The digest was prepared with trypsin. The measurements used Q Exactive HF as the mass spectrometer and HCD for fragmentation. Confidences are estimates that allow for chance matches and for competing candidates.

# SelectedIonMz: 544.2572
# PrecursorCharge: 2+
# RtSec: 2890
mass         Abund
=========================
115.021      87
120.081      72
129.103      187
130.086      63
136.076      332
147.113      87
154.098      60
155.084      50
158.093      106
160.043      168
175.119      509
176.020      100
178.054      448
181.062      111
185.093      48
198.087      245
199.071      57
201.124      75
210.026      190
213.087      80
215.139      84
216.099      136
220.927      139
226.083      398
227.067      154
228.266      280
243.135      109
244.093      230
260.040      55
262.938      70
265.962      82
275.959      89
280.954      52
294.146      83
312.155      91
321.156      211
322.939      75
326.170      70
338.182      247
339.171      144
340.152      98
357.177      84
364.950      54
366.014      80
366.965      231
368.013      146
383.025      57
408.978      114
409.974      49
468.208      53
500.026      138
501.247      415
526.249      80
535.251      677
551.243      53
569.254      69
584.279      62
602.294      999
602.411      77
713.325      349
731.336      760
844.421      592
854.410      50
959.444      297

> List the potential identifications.
  QDLETYYR - 99%

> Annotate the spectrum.
| m/z | ion |
|---|---|
| 136.076 | imm Y |
| 158.093 | y1-NH3 |
| 175.119 | y1 |
| 215.139 | int(LE-CO) |
| 216.099 | a2 |
| 226.083 | b2-H2O |
| 227.067 | b2-NH3 |
| 243.135 | int(LE) |
| 244.093 | b2 |
| 321.156 | y2-NH3 |
| 338.182 | y2 |
| 340.152 | b3-NH3 |
| 357.177 | b3 |
| 468.208 | b4-H2O |
| 501.247 | y3 |
| 535.251 | parent-H2O++ |
| 569.254 | b5-H2O |
| 584.279 | y4-H2O |
| 602.294 | y4 |
| 713.325 | y5-H2O |
| 731.336 | y5 |
| 844.421 | y6 |
| 959.444 | y7 |